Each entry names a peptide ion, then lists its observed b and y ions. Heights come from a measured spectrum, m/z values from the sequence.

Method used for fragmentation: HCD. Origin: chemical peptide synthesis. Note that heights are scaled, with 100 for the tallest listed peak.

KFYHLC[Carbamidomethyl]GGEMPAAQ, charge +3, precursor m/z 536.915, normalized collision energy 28
147.076 100 y1
218.114 43 y2
276.171 1 b2
289.151 1 y3
386.203 8 y4
425.207 1 b6^2
439.234 2 b3
482.229 4 b8^2
546.750 49 b9^2
576.293 5 b4
612.270 58 b10^2
660.797 19 b11^2
689.377 4 b5
696.315 27 b12^2
731.834 8 b13^2
849.408 2 b6
906.429 1 b7
963.451 2 b8
1092.493 16 b9
1223.534 23 b10

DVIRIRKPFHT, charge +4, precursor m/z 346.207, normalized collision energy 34
120.066 92 y1
215.103 10 b2
242.648 1 b4^2
251.126 15 y4^2
257.124 17 y2
300.180 1 y7^3
315.174 1 y5^2
352.214 14 y8^3
375.901 2 b9^3
377.240 16 b6^2
389.908 100 y9^3
404.193 4 y3
421.588 11 b10^3
422.931 18 y10^3
441.288 4 b7^2
449.767 3 y7^2
489.814 1 b8^2
501.246 3 y4
563.348 1 b9^2
584.359 1 y9^2
629.341 1 y5

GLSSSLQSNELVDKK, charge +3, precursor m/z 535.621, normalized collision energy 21
147.113 2 y1
171.113 15 b2
258.145 3 b3
275.208 2 y2
530.785 4 y9^2
587.327 3 y10^2
630.843 8 y11^2
674.359 16 y12^2
717.875 100 y13^2

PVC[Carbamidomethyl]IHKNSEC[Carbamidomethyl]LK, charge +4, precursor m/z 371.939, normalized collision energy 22
147.113 14 y1
197.128 7 b2
210.617 4 y3^2
260.197 10 y2
283.818 4 b7^3
304.155 5 b5^2
312.829 9 b8^3
318.655 4 y5^2
339.171 4 y8^3
355.843 13 b9^3
357.159 8 b3
409.187 15 b10^3
420.228 56 y3
425.224 8 b7^2
430.209 30 y10^3
439.724 16 y7^2
446.881 7 b11^3
463.232 100 y11^3
468.740 4 b8^2
470.243 1 b4
508.253 24 y8^2
533.261 7 b9^2
549.270 9 y4
564.795 17 y9^2
607.302 4 b5
613.276 16 b10^2
636.302 12 y5
644.810 28 y10^2
750.345 4 y6
878.440 1 y7

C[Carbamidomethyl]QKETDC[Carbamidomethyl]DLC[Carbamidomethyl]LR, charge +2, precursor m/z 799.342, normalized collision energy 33
175.119 23 y1
288.203 8 y2
289.096 53 b2
417.191 8 b3
448.234 14 y3
546.234 23 b4
561.318 44 y4
647.282 6 b5
655.297 39 y10^2
676.345 10 y5
719.327 4 y11^2
762.309 8 b6
836.375 56 y6
951.402 32 y7
1037.366 5 b8
1052.450 92 y8
1150.450 2 b9
1181.493 100 y9
1309.588 58 y10

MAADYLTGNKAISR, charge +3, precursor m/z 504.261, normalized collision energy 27
175.119 2 y1
203.085 24 b2
262.151 2 y2
274.122 4 b3
287.687 1 y5^2
344.709 1 y6^2
373.219 2 y7^2
375.235 2 y3
389.149 2 b4
423.743 8 y8^2
446.272 5 y4
480.285 10 y9^2
561.817 22 y10^2
574.367 2 y5
619.330 25 y11^2
654.849 100 y12^2
665.296 1 b6
688.410 2 y6
690.367 84 y13^2
745.432 8 y7
846.479 12 y8
959.563 3 y9
1122.627 1 y10
1237.654 1 y11

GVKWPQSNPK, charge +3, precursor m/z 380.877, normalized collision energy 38
147.113 37 y1
157.097 13 b2
244.166 100 y2
285.192 4 b3
335.680 5 y6^2
358.208 13 y3
445.241 34 y4
471.271 17 b4
573.299 12 y5
670.352 60 y6
856.431 4 y7

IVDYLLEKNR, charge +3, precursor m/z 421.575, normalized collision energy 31
175.119 8 y1
213.160 7 b2
273.653 1 y4^2
289.162 9 y2
328.187 2 b3
330.195 11 y5^2
386.737 25 y6^2
417.257 25 y3
468.269 24 y7^2
491.250 4 b4
525.783 35 y8^2
546.299 62 y4
575.317 20 y9^2
659.383 100 y5
772.468 45 y6
935.531 14 y7
1050.558 11 y8